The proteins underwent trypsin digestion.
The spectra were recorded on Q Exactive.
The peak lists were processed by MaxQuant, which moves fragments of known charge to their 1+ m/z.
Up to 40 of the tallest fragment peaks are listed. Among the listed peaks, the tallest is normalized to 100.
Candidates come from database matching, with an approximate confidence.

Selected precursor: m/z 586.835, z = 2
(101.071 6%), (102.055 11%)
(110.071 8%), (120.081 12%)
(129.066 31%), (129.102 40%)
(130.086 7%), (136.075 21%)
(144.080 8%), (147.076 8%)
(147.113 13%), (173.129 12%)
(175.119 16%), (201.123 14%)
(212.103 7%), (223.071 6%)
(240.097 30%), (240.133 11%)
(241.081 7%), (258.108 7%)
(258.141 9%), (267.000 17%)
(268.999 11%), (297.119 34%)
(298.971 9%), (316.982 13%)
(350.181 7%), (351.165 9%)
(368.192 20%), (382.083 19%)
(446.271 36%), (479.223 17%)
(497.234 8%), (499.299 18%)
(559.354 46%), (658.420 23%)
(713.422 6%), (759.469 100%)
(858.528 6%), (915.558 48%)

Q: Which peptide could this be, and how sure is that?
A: EQGVTVIGLTR
Confidence: confident

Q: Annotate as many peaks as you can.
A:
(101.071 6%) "immonium Q", (102.055 11%) "a1"
(110.071 8%) "n/a", (120.081 12%) "n/a"
(129.066 31%) "n/a", (129.102 40%) "n/a"
(130.086 7%) "n/a", (136.075 21%) "n/a"
(144.080 8%) "n/a", (147.076 8%) "n/a"
(147.113 13%) "n/a", (173.129 12%) "int VT-CO"
(175.119 16%) "y1", (201.123 14%) "int VT"
(212.103 7%) "n/a", (223.071 6%) "n/a"
(240.097 30%) "b2-H2O", (240.133 11%) "n/a"
(241.081 7%) "b2-NH3", (258.108 7%) "b2"
(258.141 9%) "n/a", (267.000 17%) "n/a"
(268.999 11%) "n/a", (297.119 34%) "b3-H2O"
(298.971 9%) "n/a", (316.982 13%) "n/a"
(350.181 7%) "n/a", (351.165 9%) "n/a"
(368.192 20%) "n/a", (382.083 19%) "n/a"
(446.271 36%) "y4", (479.223 17%) "n/a"
(497.234 8%) "b5-H2O", (499.299 18%) "n/a"
(559.354 46%) "y5", (658.420 23%) "y6"
(713.422 6%) "n/a", (759.469 100%) "y7"
(858.528 6%) "y8", (915.558 48%) "y9"

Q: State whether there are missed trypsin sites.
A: None present.

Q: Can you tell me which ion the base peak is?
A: m/z 759.469 is y7: the last 7 residues (TVIGLTR), charge 1+.

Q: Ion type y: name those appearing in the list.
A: y1, y4, y5, y6, y7, y8 and y9.